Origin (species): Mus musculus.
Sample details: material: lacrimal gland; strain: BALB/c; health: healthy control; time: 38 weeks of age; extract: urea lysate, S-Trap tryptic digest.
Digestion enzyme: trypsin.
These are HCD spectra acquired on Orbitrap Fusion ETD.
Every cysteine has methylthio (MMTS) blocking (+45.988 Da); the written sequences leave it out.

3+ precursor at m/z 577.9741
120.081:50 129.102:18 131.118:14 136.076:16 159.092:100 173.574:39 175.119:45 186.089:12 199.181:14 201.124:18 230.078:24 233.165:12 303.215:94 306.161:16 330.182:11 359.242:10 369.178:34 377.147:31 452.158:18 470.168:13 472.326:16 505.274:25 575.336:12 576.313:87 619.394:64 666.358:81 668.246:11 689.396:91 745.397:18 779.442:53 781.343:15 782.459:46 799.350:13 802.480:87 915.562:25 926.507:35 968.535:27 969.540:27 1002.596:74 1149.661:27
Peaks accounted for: imm(F) = 120.081, imm(W) = 159.092, y1 = 175.119, int SI = 201.124, y2 = 303.215, int N(-nh3)GEW = 470.168, y4 = 505.274, y10++ = 575.336, y5 = 576.313, y6 = 689.396, b7-H2O = 799.350, y7 = 802.480, y8 = 915.562, y9 = 1002.596, y10 = 1149.661
Proposed peptide: IN(-nh3)GEWFSILLASDKR
Confidence in the match: more likely than not
Precursor neutral mass: 1730.900 Da